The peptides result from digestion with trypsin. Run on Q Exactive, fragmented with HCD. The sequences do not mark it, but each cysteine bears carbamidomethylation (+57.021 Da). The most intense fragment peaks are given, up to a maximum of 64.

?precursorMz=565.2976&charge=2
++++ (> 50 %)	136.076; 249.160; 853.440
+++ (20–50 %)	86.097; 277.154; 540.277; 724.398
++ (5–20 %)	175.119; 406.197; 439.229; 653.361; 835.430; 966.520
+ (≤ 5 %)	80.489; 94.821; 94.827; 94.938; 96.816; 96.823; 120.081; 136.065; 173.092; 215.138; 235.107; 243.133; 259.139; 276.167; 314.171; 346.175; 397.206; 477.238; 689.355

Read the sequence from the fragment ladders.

A neutral mass of 1128.581 Da follows from the precursor at m/z 565.2976 with charge 2+.

The y series goes from the C-terminus, and its starting value is water plus a proton (19.018):
y1 175.119: +156.101 = R
y2 276.167: +101.048 = T
y3 439.229: +163.062 = Y
y4 540.277: +101.048 = T
y5 653.361: +113.084 = L/I
y6 724.398: +71.037 = A
y7 853.440: +129.042 = E
y8 966.520: +113.080 = L/I
Step from the final y ion to the whole peptide (MH+): 163.07 = Y

Take a proton (1.007) as the start and read the b series from the N-terminus:
b2 277.154: +276.147 = possibly L/I + Y (order not shown)
b3 406.197: +129.043 = E
b4 477.238: +71.041 = A

Result: YIEALTYTR, 1128.582 Da (calculated). The ladders do not distinguish L from I.

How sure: near certain, 99%
Assigned peaks:
ion	m/z
y1 +R	175.119
y2 +T	276.167
y3 +Y	439.229
y4 +T	540.277
y5 +L	653.361
y6 +A	724.398
y7 +E	853.440
y8 +I	966.520
b2 +YI	277.154
b3 +E	406.197
b4 +A	477.238
y7-H2O	835.430
a2	249.160
internal-LT	215.138
internal-IE	243.133
internal-IEA	314.171
imm L/I	86.097
imm Y	136.076